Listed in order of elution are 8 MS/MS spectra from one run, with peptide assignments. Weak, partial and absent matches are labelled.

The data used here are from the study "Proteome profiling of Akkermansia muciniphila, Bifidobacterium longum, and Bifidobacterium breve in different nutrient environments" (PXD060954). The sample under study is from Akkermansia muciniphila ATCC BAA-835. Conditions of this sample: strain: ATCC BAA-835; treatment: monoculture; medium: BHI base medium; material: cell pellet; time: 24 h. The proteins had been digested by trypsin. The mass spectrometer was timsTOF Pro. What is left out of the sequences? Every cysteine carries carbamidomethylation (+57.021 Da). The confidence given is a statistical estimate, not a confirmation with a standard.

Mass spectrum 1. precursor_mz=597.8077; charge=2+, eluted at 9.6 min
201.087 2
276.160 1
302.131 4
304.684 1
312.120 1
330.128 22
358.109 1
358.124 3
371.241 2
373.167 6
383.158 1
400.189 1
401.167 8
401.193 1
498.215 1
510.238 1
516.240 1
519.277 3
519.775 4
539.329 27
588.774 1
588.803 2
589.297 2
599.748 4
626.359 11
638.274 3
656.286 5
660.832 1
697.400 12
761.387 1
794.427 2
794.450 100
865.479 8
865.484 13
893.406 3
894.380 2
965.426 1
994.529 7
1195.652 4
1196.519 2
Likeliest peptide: AEEAPASPAPVR (99%)
Peak annotations: 201.087 b2, 302.131 a3, 304.684 y6-H2O 2+, 312.120 b3-H2O, 330.128 b3, 371.241 y3, 383.158 b4-H2O, 401.167 b4, 498.215 b5, 539.329 y5, 588.803 precursor-H2O 2+, 589.297 precursor-NH3 2+, 626.359 y6, 638.274 b7-H2O, 656.286 b7, 697.400 y7, 794.450 y8, 865.484 y9, 994.529 y10

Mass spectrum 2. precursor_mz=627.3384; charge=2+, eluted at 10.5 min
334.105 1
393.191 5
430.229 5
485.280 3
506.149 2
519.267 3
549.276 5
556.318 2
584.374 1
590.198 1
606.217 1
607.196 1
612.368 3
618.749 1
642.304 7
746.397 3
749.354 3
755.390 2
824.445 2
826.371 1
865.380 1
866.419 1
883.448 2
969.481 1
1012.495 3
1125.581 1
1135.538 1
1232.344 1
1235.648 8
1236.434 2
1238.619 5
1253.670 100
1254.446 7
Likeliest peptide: KLEQLPDGPEK (90%)
Peak annotations: 430.229 y4, 584.374 a5, 612.368 b5, 642.304 y6, 755.390 y7, 824.445 b7, 866.419 y8-NH3, 883.448 y8, 1012.495 y9, 1125.581 y10, 1253.670 precursor

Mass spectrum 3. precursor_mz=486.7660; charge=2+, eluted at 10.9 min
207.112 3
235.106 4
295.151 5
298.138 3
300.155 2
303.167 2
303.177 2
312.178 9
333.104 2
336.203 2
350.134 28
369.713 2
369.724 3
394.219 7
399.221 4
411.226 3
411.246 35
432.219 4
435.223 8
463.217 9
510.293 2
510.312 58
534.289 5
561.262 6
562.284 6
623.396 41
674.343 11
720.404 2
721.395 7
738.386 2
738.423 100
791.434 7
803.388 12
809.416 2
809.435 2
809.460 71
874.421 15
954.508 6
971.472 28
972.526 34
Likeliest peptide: YADLVVHR (99%)
Peak annotations: 207.112 a2, 235.106 b2, 295.151 y2-NH3, 300.155 internal ADL, 312.178 y2, 336.203 internal VVH, 350.134 b3, 369.713 y6 2+, 394.219 y3-NH3, 399.221 internal ADLV, 411.246 y3, 435.223 a4, 463.217 b4, 510.312 y4, 534.289 a5, 562.284 b5, 623.396 y5, 720.404 y6-H2O, 721.395 y6-NH3, 738.423 y6, 809.460 y7, 972.526 precursor

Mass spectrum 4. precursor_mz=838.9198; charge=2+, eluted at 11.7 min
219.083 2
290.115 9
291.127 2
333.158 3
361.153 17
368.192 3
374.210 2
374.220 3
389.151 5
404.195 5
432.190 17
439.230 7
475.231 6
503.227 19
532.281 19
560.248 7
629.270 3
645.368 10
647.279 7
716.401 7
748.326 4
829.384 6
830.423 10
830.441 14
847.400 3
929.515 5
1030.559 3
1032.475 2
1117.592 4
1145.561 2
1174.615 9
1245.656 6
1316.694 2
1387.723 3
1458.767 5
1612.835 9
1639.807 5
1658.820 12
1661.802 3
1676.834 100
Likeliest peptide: AM(ox)AAAAGSTVNALGTAQR (99%)
Peak annotations: 290.115 b3, 333.158 a4, 361.153 b4, 368.192 b5-CH4SO, 374.210 y3, 404.195 a5, 432.190 b5, 439.230 b6-CH4SO, 475.231 a6, 503.227 b6, 532.281 y5, 560.248 b7, 629.270 b8-H2O, 645.368 y6, 647.279 b8, 716.401 y7, 748.326 b9, 829.384 b10-H2O, 830.441 y8, 847.400 b10, 929.515 y9, 1030.559 y10, 1032.475 b12, 1117.592 y11, 1145.561 b13, 1174.615 y12, 1245.656 y13, 1316.694 y14, 1387.723 y15, 1458.767 y16, 1676.834 precursor

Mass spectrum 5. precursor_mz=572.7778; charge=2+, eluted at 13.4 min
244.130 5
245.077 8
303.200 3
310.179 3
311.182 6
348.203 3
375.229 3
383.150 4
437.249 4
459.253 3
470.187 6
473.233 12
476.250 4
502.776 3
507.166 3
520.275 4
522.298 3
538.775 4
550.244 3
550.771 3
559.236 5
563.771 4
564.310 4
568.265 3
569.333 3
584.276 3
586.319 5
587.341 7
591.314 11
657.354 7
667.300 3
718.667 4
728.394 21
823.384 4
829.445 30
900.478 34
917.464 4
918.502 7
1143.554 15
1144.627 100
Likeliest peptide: DEATAALYYK (99%)
Peak annotations: 244.130 internal ATA, 245.077 b2, 310.179 y2, 470.187 b5-H2O, 473.233 y3, 559.236 b6, 563.771 precursor-H2O 2+, 586.319 y4, 657.354 y5, 728.394 y6, 829.445 y7, 900.478 y8

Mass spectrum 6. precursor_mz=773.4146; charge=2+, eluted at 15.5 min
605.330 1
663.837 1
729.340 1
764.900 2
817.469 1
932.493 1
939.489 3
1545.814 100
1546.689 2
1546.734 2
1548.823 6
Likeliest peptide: NRTEIDSIVLTER (60%) or other (40%)
Peak annotations: 729.340 b6, 764.900 precursor-NH3 2+, 817.469 y7, 932.493 y8, 1545.814 precursor

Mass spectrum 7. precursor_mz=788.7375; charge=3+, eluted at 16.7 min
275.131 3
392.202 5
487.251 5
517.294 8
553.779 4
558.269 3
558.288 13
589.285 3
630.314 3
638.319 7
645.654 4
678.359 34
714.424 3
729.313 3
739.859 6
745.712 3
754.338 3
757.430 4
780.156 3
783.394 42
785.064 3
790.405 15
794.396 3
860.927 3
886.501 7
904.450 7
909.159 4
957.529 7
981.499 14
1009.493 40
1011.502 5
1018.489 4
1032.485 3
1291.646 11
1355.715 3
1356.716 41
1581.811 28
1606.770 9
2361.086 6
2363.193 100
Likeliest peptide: KEAASAPQPEPSVDAQIQDALAK (90%)
Peak annotations: 392.202 b8 2+, 487.251 b5, 517.294 y5, 553.779 b11 2+, 558.288 b6, 638.319 b7-NH3, 678.359 y13 2+, 739.859 b15 2+, 783.394 b8, 886.501 y8, 957.529 y9, 981.499 a10, 1009.493 b10, 1355.715 y13, 1581.811 y15, 1606.770 b16

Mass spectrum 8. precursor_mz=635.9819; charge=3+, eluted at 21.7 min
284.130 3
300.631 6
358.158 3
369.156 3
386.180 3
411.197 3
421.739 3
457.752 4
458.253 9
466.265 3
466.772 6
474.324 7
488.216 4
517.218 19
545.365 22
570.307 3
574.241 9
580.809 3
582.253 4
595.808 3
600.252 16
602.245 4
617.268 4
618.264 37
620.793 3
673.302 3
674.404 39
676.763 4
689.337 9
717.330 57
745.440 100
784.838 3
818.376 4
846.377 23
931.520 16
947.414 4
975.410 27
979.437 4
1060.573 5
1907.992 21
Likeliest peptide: RDNMTVEEWAEATLIK (99%)
Peak annotations: 300.631 b5-H2O 2+, 358.158 internal VEE, 369.156 b3-NH3, 386.180 b3, 457.752 y8-NH3 2+, 466.265 y8 2+, 474.324 y4, 488.216 b8 2+, 517.218 b4, 545.365 y5, 600.252 b5-H2O, 618.264 b5, 674.404 y6, 689.337 a6, 717.330 b6, 745.440 y7, 818.376 a7, 846.377 b7, 931.520 y8, 975.410 b8, 1060.573 y9